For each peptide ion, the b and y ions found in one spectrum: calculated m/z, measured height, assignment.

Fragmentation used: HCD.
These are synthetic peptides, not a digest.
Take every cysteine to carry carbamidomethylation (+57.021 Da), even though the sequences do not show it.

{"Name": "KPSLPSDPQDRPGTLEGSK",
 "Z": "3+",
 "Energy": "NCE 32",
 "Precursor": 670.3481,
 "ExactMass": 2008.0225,
 "peak_list": {"147.113": [600, "y1"], "157.097": [200, "b3++"], "226.155": [1200, "b2"], "291.166": [1300, "y3"], "420.209": [400, "y4"], "426.271": [1100, "b4"], "472.762": [300, "y9++"], "533.293": [200, "y5"], "642.831": [9999, "y12++"], "700.344": [300, "y13++"], "725.383": [2500, "b7"], "743.860": [300, "y14++"], "788.415": [500, "y8"], "792.387": [7900, "y15++"], "795.418": [300, "b15++"], "848.929": [900, "y16++"], "859.939": [300, "b16++"], "888.450": [300, "b17++"], "892.445": [1200, "y17++"], "931.966": [700, "b18++"], "940.971": [2900, "y18++"], "944.516": [500, "y9"], "1284.654": [1600, "y12"], "1583.766": [800, "y15"], "1775.892": [200, "b17"]}}

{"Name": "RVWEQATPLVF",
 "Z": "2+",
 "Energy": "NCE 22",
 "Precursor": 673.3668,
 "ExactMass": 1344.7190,
 "peak_list": {"166.086": [1300, "y1"], "265.155": [2500, "y2"], "385.701": [200, "b6++"], "436.225": [1400, "b7++"], "442.256": [100, "b3"], "475.292": [4199, "y4"], "484.751": [2500, "b8++"], "541.293": [4699, "b9++"], "571.299": [300, "b4"], "576.339": [400, "y5"], "590.827": [4299, "b10++"], "699.357": [400, "b5"], "770.394": [1200, "b6"], "871.442": [9999, "b7"], "1081.579": [8300, "b9"], "1180.647": [1400, "b10"]}}

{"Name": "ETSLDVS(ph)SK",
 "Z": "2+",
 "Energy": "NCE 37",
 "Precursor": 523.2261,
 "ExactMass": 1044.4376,
 "peak_list": {"147.113": [6899, "y1"], "231.098": [4299, "b2"], "234.145": [1400, "y2"], "318.130": [900, "b3"], "401.143": [1700, "y3"], "500.212": [3200, "y4"], "615.239": [9999, "y5"], "728.323": [2500, "y6"], "815.355": [3401, "y7"]}}

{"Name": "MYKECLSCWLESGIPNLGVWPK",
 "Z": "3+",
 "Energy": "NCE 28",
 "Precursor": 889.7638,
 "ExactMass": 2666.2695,
 "peak_list": {"147.113": [400, "y1"], "244.166": [1300, "y2"], "295.111": [200, "b2"], "430.245": [1400, "y3"], "455.761": [3000, "y8++"], "586.335": [600, "y5"], "686.298": [200, "b10++"], "699.419": [500, "y6"], "750.820": [200, "b11++"], "813.462": [500, "y7"], "822.846": [400, "b13++"], "825.363": [700, "b6"], "910.515": [9999, "y8"], "1023.599": [300, "y9"], "1072.426": [600, "b8"], "1080.620": [1000, "y10"], "1167.652": [1600, "y11"], "1258.505": [500, "b9"], "1296.695": [1400, "y12"], "1371.589": [400, "b10"], "1409.779": [300, "y13"], "1500.632": [200, "b11"], "1644.686": [400, "b13"], "1757.770": [300, "b14"]}}